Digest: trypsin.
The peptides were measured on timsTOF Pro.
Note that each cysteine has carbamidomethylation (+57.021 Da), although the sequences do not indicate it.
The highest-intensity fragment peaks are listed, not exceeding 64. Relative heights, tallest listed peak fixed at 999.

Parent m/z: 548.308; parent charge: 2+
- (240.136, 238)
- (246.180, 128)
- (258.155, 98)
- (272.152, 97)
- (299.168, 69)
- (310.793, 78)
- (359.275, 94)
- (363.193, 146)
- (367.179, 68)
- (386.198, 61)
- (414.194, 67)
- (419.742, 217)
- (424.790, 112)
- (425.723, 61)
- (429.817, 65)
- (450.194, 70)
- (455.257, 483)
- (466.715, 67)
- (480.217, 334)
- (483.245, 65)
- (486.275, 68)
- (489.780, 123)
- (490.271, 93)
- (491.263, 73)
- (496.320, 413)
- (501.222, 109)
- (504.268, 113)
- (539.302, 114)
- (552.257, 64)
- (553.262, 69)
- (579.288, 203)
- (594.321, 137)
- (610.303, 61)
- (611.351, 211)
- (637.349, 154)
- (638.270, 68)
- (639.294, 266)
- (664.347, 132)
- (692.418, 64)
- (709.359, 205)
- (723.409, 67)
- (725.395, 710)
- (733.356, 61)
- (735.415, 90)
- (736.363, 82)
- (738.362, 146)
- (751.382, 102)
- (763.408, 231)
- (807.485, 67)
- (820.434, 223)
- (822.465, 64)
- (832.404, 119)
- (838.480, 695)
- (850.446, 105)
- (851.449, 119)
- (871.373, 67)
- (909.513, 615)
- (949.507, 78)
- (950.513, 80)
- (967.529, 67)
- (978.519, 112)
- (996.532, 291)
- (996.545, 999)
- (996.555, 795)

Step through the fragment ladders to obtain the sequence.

Since the precursor at m/z 548.308 has charge 2+, its neutral mass is 1094.601 Da.

The y ions, taken from the C-terminus, build up from water plus a proton (19.018):
y2 246.180: +227.162 = possibly K + V (order not shown)
y4 496.320: +250.140 = possibly H + L/I (order not shown)
y5 611.351: +115.031 = D
y6 725.395: +114.044 = N
y7 838.480: +113.085 = L/I
y8 909.513: +71.033 = A
y9 996.545: +87.032 = S
From the end of the y ladder to the whole peptide (MH+): 99.06 = V

In the b series, reading runs from the N-terminus and begins at a proton (1.007):
b? 850.446: +849.439 = an unassigned stretch
b? 949.507: +99.061 = V
Final b -> MH+ less water: 128.09 = K

That gives VSALND(250.140 Da)VK; these steps do not settle the rest. L = Leu or Ile.

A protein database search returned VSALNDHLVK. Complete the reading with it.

- HL: calculated 250.143, observed 250.140
The peptide's calculated mass is 1094.608 Da.

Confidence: confident, 99%
Interpreted peaks: 996.545 y9 | 725.395 y6 | 838.480 y7 | 909.513 y8 | 455.257 y8^2 | 496.320 y4 | 480.217 internal-LNDH | 240.136 b3-H2O | 419.742 y7^2 | 611.351 y5 | 594.321 y5-NH3 | 246.180 y2 | 489.780 y9-H2O^2 | 539.302 parent-H2O^2 | 978.519 y9-H2O | 850.446 b8 | 490.271 y9-NH3^2 | 950.513 b9 M+1 | 949.507 b9 | 299.168 internal-ALN | 414.194 internal-ALND | 425.723 b8^2